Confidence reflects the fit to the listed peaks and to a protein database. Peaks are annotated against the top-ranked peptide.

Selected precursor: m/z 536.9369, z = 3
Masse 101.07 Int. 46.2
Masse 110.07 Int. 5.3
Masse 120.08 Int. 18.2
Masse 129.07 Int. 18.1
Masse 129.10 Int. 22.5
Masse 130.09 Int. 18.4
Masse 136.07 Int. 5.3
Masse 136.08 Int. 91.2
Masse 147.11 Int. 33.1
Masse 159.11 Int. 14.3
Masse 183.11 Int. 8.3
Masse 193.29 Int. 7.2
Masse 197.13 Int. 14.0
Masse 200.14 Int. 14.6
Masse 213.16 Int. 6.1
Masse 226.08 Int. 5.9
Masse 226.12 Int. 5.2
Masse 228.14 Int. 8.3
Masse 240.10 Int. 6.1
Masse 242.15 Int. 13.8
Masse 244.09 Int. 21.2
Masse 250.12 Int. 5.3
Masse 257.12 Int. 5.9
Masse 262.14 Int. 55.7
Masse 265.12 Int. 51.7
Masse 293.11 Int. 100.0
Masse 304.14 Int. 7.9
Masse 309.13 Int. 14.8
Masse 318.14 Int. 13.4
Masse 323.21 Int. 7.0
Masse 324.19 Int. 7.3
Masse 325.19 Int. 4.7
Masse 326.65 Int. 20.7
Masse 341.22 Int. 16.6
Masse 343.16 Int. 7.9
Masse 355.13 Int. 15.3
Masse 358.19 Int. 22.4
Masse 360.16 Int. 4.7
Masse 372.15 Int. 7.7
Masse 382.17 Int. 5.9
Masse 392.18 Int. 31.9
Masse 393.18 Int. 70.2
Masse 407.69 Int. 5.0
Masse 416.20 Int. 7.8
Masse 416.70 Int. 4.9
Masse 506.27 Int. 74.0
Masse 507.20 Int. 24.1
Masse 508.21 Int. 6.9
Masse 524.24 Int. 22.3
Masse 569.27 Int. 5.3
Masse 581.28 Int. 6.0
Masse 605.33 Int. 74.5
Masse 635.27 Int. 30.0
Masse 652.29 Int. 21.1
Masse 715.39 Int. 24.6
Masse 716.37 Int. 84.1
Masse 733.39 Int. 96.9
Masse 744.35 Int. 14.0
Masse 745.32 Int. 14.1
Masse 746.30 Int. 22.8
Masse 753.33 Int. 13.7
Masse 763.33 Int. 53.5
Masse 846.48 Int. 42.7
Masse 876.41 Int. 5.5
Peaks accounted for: 101.07: imm Q, 129.10: y1-H2O, 130.09: y1-NH3, 136.08: imm Y, 147.11: y1, 200.14: QV-CO internal, 213.16: VL internal, 228.14: QV internal, 242.15: QI internal, 244.09: DQ internal, 257.12: QQ internal, 262.14: y2, 265.12: a2, 293.11: b2, 341.22: IQV internal, 343.16: VDQ internal, 358.19: y6-H2O^2, 360.16: LMD internal, 372.15: DQQ internal, 392.18: b3, 393.18: y3, 506.27: y4, 605.33: y5, 635.27: b5, 715.39: y6-H2O, 716.37: y6-NH3, 733.39: y6, 745.32: b6-H2O, 746.30: b6-NH3, 763.33: b6, 846.48: y7, 876.41: b7
Peptide: YEVDQQIQVLMDK
Confidence: 0.99
Formula: C70H113N17O24S
Calculated monoisotopic mass: 1607.7865 Da
Explained intensity: 77%
Backbone bonds with an ion: 10 of 12
Protein's organism: Homo sapiens
Neutral mass: 1607.789 Da
Order not fixed by the main ion series: Y1-E2, D4-Q5

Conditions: Sample from Homo sapiens. Experimental condition: material: saliva; clinical group: healthy. The peptides result from digestion with trypsin. Tandem mass spectra were obtained by HCD.